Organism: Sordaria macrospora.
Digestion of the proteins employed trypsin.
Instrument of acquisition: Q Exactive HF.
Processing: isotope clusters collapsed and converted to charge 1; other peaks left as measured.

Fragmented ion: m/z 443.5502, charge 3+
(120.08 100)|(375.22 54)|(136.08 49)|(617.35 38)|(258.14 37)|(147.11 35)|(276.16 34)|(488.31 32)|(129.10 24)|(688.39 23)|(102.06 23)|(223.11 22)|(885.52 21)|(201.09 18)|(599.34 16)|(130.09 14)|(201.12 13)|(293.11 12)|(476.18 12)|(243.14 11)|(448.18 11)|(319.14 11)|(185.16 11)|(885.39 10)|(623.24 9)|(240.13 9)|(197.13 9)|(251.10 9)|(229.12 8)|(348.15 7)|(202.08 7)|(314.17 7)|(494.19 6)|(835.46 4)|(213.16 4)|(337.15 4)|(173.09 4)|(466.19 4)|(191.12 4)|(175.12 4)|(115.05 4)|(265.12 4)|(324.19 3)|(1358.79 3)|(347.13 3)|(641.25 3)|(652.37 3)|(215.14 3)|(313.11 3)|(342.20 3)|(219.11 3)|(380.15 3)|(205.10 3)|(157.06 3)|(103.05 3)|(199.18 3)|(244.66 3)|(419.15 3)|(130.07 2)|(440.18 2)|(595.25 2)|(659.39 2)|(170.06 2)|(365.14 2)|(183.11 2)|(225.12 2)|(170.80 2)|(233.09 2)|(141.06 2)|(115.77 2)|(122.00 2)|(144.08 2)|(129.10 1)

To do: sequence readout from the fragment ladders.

A neutral mass of 1327.629 Da follows from the precursor at m/z 443.5502 with charge 3+.

y ions read from the C-terminal end; the starting point is water plus a proton (19.018):
y1 147.11: +128.09 = K
y2 276.16: +129.05 = E
y3 375.22: +99.06 = V
y4 488.31: +113.09 = L/I
y5 617.35: +129.04 = E
y6 688.39: +71.04 = A
y7 835.46: +147.07 = F
Whole peptide (MH+) minus the last y ion: 493.18 = residues left unassigned

b series, N-terminal end first, starting from the mass of a proton (1.007):
b ion 115.05: +114.04 = tentatively N, or G + G
b ion 202.08: +87.03 = S
b ion 365.14: +163.06 = Y
b ion 494.19: +129.05 = E
b ion 641.25: +147.06 = F

The steps fix (114.04 Da)SYEFAELVEK, where a mass stands for residues that they leave open. L = Leu or Ile.

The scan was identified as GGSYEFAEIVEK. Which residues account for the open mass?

GG accounts for the 114.04 gap (calc. 114.043).
The whole peptide comes to 1327.630 Da, against 1327.629 measured.

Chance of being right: 99%
Peak identities: {"y1": 147.11, "y2": 276.16, "y3": 375.22, "y4": 488.31, "y4 2+": 244.66, "y5": 617.35, "y6": 688.39, "y7": 835.46, "b2": 115.05, "b3": 202.08, "b4": 365.14, "b5": 494.19, "b6": 641.25, "y1-H2O": 129.10, "y1-NH3": 130.09, "y2-H2O": 258.14, "y2-NH3 2+": 130.07, "y5-H2O": 599.34, "b4-H2O": 347.13, "b5-H2O": 476.18, "b6-H2O": 623.24, "a4": 337.15, "a5": 466.19, "int. AE-CO": 173.09, "int. IV-CO": 185.16, "int. FA-CO": 191.12, "int. AE": 201.09, "int. VE-CO": 201.12, "int. IV": 213.16, "int. EI-CO": 215.14, "int. FA": 219.11, "int. SY-CO": 223.11, "int. EI-H2O": 225.12, "int. VE": 229.12, "int. SY-H2O": 233.09, "int. EI": 243.14, "int. SY": 251.10, "int. YE-CO": 265.12, "int. YE": 293.11, "int. AEI": 314.17, "int. EFA": 348.15, "int. YEF": 440.18, "E immonium": 102.06, "F immonium": 120.08, "Y immonium": 136.08}